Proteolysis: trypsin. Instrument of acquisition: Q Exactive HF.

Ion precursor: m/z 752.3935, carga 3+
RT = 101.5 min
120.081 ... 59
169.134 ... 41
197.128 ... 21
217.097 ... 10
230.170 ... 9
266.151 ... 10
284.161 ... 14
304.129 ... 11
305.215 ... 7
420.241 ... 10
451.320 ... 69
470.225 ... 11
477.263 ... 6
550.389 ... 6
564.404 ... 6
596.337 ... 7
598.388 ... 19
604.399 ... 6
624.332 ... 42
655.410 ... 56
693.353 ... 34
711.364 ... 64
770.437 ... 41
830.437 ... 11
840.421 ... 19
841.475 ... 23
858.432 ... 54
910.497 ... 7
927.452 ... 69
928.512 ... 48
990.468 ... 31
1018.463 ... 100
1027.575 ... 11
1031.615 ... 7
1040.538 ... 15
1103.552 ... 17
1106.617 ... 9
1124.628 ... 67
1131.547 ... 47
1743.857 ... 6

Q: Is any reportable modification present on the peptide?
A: Yes. To report: a TMTpro tag on the N-terminus, carbamidomethylation on C6 and a TMTpro tag on K15.

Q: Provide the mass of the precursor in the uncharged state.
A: From (m/z − 1.00728) × 3 we get 2254.159 Da.

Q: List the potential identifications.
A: (+304.21)-DGFSFC(+57.02)IPVSADGFK(+304.21), probability 99%

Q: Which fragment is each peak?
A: 120.081 -> imm F, 169.134 -> int PV-CO, 197.128 -> int PV, 266.151 -> int PVS-H2O, 284.161 -> int PVS, 305.215 -> intact tag, 420.241 -> b1, 451.320 -> y1, 470.225 -> int PVSAD, 477.263 -> b2, 596.337 -> a3, 598.388 -> y2, 624.332 -> b3, 655.410 -> y3, 693.353 -> b4-H2O, 711.364 -> b4, 770.437 -> y4, 830.437 -> a5, 840.421 -> b5-H2O, 841.475 -> y5, 858.432 -> b5, 910.497 -> y6-H2O, 928.512 -> y6, 990.468 -> a6, 1018.463 -> b6, 1027.575 -> y7, 1103.552 -> a7, 1106.617 -> y8-H2O, 1124.628 -> y8, 1131.547 -> b7

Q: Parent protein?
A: E3 SUMO-protein ligase RanBP2 (Ranbp2, A0A8I5YC36), residues 1761 to 1775.

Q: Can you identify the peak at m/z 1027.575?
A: m/z 1027.575 corresponds to y7, i.e. the last 7 residues (VSADGFK), charge 1+.

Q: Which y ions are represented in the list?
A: y1, y2, y3, y4, y5, y6, y7 and y8.

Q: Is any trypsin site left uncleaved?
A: There are none.